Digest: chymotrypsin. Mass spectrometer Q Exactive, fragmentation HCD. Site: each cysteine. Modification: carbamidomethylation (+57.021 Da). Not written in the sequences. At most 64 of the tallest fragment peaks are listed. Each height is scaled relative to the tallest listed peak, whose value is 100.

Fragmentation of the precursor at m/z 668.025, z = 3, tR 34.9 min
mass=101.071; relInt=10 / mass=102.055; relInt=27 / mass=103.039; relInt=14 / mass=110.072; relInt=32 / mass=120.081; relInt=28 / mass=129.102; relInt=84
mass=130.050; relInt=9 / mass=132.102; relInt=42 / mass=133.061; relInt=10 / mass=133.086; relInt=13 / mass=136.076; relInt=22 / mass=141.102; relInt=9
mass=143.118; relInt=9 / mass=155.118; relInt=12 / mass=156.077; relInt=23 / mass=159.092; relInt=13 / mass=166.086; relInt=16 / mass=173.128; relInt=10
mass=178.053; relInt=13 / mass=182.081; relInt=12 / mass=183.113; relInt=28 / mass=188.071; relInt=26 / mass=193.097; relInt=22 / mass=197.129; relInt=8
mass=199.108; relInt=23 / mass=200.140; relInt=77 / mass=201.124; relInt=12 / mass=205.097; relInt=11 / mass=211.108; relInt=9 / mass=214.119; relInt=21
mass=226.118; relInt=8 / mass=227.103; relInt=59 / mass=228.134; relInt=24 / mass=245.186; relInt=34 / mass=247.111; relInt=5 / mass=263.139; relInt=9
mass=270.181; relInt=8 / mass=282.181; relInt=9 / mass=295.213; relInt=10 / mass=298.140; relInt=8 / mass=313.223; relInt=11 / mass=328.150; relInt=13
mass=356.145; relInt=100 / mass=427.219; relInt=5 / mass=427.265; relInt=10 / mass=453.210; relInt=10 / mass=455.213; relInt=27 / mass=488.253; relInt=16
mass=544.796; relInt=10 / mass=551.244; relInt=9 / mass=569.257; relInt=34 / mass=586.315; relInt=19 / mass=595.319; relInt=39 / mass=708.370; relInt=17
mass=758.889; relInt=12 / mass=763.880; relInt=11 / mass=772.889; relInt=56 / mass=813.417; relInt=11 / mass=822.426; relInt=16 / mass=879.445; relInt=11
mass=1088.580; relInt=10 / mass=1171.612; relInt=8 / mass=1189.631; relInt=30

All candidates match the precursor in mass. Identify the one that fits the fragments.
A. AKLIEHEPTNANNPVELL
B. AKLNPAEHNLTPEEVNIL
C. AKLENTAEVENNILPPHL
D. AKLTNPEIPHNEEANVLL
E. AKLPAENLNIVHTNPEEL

Best fit: B
The b and y ions that match come to 5 for A, 14 for B, 3 for C, 6 for D and 3 for E.

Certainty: 99%
Fragment ions:
* 102.055 = immonium E
* 110.072 = immonium H
* 132.102 = y1
* 183.113 = b2-NH3
* 200.140 = b2
* 245.186 = y2
* 295.213 = b3-H2O
* 298.140 = int(PAE)
* 313.223 = b3
* 328.150 = int(TPE)
* 356.145 = int(PEE)
* 427.265 = b4
* 455.213 = int(PEEV)
* 488.253 = b9 2+
* 544.796 = b10 2+
* 569.257 = int(PEEVN)
* 586.315 = b11-H2O 2+
* 595.319 = b11 2+
* 708.370 = b13 2+
* 763.880 = b14-H2O 2+
* 772.889 = b14 2+
* 813.417 = b15-H2O 2+
* 822.426 = b15 2+
* 879.445 = b16 2+
* 1088.580 = b10
* 1171.612 = b11-H2O
* 1189.631 = b11